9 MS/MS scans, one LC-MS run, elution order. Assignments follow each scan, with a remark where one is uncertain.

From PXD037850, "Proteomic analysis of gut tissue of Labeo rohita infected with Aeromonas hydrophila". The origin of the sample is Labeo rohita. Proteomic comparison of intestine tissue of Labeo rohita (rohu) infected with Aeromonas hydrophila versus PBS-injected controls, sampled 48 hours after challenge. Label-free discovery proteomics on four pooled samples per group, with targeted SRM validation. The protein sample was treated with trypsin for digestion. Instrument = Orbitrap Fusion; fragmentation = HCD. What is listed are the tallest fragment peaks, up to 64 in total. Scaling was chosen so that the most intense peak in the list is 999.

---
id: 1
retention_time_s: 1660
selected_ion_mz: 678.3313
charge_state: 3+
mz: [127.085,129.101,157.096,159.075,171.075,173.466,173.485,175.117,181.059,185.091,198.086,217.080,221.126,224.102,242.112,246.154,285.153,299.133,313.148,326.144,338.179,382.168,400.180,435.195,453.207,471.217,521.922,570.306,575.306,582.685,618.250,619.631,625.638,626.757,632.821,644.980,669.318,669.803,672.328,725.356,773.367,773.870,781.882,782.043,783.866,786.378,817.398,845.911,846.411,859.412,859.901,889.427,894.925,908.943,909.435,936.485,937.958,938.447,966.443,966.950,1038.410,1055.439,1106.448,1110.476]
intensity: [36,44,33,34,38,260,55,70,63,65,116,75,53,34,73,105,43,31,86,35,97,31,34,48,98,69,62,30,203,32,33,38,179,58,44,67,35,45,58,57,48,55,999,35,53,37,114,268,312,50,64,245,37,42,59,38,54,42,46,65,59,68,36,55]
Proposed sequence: TGPSGAP[Oxidation]GQDGRP[Oxidation]GPP[Oxidation]GPVGAR
Reliability: tentative, 55%
Other candidates: n/a
Explained peaks: int. VG-CO 129.101, int. VG 157.096, b2 159.075, int. P[Oxidation]G 171.075, y1 175.117, int. PS 185.091, int. GPS-H2O 224.102, int. GPS 242.112, y2 246.154, int. P[Oxidation]GQ 299.133, int. PSGA 313.148, b5-H2O 382.168, b5 400.180, b6-H2O 453.207, b6 471.217, y12²⁺ 575.306, y20³⁺ 625.638, y13²⁺ 632.821, precursor-H2O³⁺ 672.328, y15²⁺ 725.356, y16-NH3²⁺ 773.367, y16-NH3²⁺ iso1 773.870, y16²⁺ 781.882, y17²⁺ 817.398, y18²⁺ 845.911, y18²⁺ iso1 846.411, y19²⁺ 889.427, y10 936.485, y20²⁺ 937.958

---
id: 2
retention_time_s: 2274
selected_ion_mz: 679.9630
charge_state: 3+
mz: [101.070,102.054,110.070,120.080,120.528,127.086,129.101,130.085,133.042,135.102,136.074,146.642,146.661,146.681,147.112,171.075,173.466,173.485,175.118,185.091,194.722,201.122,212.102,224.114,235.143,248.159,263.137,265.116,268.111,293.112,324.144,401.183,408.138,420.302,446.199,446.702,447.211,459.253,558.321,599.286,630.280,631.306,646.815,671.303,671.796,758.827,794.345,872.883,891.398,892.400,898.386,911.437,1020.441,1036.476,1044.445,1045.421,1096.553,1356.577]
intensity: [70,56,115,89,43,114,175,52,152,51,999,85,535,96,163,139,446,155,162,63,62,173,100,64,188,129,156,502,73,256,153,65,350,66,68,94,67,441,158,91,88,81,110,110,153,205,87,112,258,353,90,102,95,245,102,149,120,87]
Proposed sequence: YEDIC[Carbamidomethyl]PSTHNM[Oxidation]DVPNTK at M+1
Reliability: good, 90%
Other candidates: YEDIC[Carbamidomethyl]P[Oxidation]STHNMDVPNTK at M+1, speculative, 5%
The site of the modification is ambiguous.
Explained peaks, assuming the first: E immonium 102.054, H immonium 110.070, y1-H2O 129.101, y1-NH3 130.085, C(cam) immonium 133.042, Y immonium 136.074, y1 147.112, y2 248.159, a2 265.116, b2 293.112, b3 408.138, y4 459.253, y5 558.321, y11²⁺ 630.280, y13²⁺ 758.827, y15²⁺ 872.883

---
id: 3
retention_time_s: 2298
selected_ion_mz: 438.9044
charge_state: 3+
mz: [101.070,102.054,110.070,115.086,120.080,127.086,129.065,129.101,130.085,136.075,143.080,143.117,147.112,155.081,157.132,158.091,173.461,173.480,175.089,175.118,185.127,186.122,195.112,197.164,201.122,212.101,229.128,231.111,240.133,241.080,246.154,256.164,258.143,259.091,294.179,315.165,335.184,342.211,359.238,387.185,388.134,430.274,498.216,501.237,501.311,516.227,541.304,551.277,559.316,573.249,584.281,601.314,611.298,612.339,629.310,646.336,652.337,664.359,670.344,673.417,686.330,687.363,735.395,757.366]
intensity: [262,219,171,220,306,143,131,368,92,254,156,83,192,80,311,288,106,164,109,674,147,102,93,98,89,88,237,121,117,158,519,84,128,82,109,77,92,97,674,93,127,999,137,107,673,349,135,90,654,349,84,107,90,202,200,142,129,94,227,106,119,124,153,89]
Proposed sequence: KEEE[Carbamidomethyl]LQAALAR
Reliability: tentative, 55%
Other candidates: KEE[Carbamidomethyl]ELQAALAR, speculative, 5%
The site of the modification is ambiguous.
Explained peaks, assuming the first: Q immonium 101.070, E immonium 102.054, y1-NH3 158.091, y1 175.118, y2-NH3 229.128, b2-H2O 240.133, y2 246.154, int. AAL 256.164, b2 258.143, y3-NH3 342.211, y3 359.238, b3 387.185, y4 430.274, y5 501.311, b4 573.249, y6-NH3 612.339, b5 686.330

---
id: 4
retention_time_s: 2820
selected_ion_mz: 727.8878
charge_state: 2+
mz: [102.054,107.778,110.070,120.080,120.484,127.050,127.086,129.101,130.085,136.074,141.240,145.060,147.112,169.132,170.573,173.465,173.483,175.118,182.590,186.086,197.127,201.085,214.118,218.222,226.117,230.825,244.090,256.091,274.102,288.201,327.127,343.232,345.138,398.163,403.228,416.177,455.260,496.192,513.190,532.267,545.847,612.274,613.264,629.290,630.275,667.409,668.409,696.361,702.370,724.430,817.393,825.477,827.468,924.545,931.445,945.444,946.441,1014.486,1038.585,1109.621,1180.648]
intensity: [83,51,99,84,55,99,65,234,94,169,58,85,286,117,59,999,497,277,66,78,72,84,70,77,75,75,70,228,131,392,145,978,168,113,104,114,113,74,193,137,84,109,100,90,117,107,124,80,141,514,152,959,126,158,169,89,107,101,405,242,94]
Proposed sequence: GSEAANVTGPGGIPVK at M+1
Reliability: firm, 99%
Other candidates: n/a
Explained peaks: E immonium 102.054, b2-H2O 127.050, y1-H2O 129.101, y1-NH3 130.085, b2 145.060, y1 147.112, int. PV-CO 169.132, int. AN 186.086, int. PV 197.127, int. EA 201.085, int. NV 214.118, b3-H2O 256.091, b3 274.102, b4-H2O 327.127, y3 343.232, b4 345.138, b5-H2O 398.163, b5 416.177, b6-NH3 513.190, b7 629.290, y7 667.409, y7 iso1 668.409, y8 724.430, y9 825.477, y10 924.545, y11 1038.585, y12 1109.621

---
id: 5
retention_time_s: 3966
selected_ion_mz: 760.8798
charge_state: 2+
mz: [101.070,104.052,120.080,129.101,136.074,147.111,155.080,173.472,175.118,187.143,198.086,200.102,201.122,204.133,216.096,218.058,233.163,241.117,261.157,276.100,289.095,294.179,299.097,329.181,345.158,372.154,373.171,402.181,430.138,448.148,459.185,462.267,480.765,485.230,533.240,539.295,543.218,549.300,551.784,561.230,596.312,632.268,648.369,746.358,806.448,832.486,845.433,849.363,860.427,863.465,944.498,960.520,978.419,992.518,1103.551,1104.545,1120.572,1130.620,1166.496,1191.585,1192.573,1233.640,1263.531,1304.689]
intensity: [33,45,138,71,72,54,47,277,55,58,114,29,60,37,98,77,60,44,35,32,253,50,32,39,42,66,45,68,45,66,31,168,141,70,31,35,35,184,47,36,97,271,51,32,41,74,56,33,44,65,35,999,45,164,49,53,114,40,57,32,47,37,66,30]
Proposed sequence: DGMSGLPGPIGPP[Oxidation]GPR
Reliability: fair, 65%
Other candidates: n/a
Explained peaks: M immonium 104.052, y1 175.118, a3 276.100, b5-H2O 430.138, b5 448.148, y10²⁺ 480.765, a6 533.240, y5 539.295, b6-H2O 543.218, b6 561.230, y6 596.312, y8 806.448, y9 863.465, y10 960.520, y12 1130.620, b13 1192.573

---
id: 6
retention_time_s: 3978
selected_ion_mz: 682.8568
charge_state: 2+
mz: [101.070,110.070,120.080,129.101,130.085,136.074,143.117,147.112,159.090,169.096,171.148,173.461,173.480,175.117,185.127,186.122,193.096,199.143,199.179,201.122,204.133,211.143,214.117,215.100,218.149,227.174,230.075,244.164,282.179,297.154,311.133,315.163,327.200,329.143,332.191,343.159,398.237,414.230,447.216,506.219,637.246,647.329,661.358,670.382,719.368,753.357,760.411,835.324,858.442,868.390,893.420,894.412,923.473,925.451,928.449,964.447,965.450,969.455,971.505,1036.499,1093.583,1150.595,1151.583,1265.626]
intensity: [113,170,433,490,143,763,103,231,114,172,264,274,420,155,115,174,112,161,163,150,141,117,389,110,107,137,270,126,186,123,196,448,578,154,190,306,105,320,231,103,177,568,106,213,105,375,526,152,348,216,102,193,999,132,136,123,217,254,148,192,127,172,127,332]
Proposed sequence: VN[Deamidated]GGIYLSIDNAK
Reliability: good, 95%
Other candidates: n/a
Explained peaks: y1-H2O 129.101, y1-NH3 130.085, Y immonium 136.074, y1 147.112, y2-NH3 201.122, b2 215.100, y2 218.149, int. N[Deamidated]GG 230.075, b4-H2O 311.133, y3-NH3 315.163, b4 329.143, y3 332.191, int. IDN 343.159, y4 447.216, y6 647.329, y7 760.411, y8 923.473, y10 1093.583, y11 1150.595, y12 1265.626

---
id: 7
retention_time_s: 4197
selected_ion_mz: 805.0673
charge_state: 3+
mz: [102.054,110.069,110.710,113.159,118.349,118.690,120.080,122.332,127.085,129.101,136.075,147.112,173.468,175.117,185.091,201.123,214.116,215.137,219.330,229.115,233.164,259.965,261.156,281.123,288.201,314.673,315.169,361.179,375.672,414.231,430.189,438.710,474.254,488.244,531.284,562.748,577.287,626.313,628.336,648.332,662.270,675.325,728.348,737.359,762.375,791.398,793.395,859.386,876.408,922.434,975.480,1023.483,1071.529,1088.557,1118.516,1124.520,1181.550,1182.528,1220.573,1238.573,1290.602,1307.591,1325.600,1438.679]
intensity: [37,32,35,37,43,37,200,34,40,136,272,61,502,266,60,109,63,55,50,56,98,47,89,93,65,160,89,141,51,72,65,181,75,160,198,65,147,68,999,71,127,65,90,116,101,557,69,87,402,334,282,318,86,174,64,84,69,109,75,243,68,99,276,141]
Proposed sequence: [Carbamidomethyl]-KDLYANNVLSGGTTMYPGIADR
Reliability: tentative, 60%
Other candidates: KD[Carbamidomethyl]LYANNVLSGGTTMYPGIADR, speculative, 10%
The site of the modification is ambiguous.
Explained peaks, assuming the first: Y immonium 136.075, y1 175.117, int. LS 201.123, int. NV 214.116, int. DL 229.115, y6²⁺ 314.673, y3 361.179, b3 414.231, b7²⁺ 438.710, b8²⁺ 488.244, y5 531.284, b4 577.287, y6 628.336, b5 648.332, b14-H2O²⁺ 737.359, b6 762.375, y7 791.398, b7-NH3 859.386, b7 876.408, y8 922.434, b8 975.480, y9 1023.483, b9-NH3 1071.529, b9 1088.557, y10 1124.520, y11 1181.550, y12-H2O 1220.573, y12 1238.573, y13-H2O 1307.591, y13 1325.600, y14 1438.679

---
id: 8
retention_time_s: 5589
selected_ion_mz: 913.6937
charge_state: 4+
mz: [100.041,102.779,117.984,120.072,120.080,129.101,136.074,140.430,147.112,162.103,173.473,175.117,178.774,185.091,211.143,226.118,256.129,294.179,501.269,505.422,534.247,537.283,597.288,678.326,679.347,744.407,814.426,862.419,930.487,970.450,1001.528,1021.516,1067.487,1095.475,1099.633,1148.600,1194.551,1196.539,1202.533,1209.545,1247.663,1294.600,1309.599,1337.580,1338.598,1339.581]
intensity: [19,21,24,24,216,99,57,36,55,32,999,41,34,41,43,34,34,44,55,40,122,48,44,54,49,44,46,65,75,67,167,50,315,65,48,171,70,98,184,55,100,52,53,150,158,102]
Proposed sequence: KIGYNPASVAFVPISGWHGDNMLEPSTNMGWFK at M+1
Reliability: good, 90%
Other candidates: n/a
Explained peaks: F immonium 120.080, y1-H2O 129.101, Y immonium 136.074, y1 147.112, int. PS 185.091, int. PI 211.143, int. PAS 256.129, y2 294.179, b10²⁺ 501.269, y9²⁺ 534.247, y4 537.283, int. PISGWH 678.326, b7 744.407, b9 930.487, y8 970.450, b10 1001.528, y9 1067.487, b11 1148.600, y10 1196.539, y21²⁺ 1202.533, b12 1247.663, y11 1309.599

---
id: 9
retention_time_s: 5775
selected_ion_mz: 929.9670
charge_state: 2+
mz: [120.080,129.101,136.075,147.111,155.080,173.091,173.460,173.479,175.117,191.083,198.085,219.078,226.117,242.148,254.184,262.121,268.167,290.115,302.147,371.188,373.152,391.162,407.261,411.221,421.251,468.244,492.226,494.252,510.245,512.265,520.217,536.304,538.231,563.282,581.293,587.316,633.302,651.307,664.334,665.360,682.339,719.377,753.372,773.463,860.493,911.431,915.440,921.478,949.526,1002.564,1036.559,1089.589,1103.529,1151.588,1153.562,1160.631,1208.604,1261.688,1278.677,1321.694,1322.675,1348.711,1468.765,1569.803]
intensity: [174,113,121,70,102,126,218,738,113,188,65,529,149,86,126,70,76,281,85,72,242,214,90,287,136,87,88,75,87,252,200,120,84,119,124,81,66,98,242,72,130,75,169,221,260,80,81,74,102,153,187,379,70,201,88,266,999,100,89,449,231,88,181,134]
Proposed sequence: M[Oxidation]AATFIGN[Deamidated]STAIQELFK
Reliability: firm, 99%
Other candidates: n/a
Explained peaks: F immonium 120.080, y1-H2O 129.101, y1 147.111, b2-CH4SO 155.080, int. AT 173.091, a2 191.083, b2 219.078, b3-CH4SO 226.117, int. IQ 242.148, a3 262.121, b3 290.115, int. IQE 371.188, b4-H2O 373.152, b4 391.162, y3 407.261, b5-H2O 520.217, y4 536.304, b5 538.231, b6-CH4SO 587.316, b6-H2O 633.302, b6 651.307, y8 949.526, y9 1036.559, y10 1151.588, y11 1208.604, y12 1321.694, y13 1468.765, y14 1569.803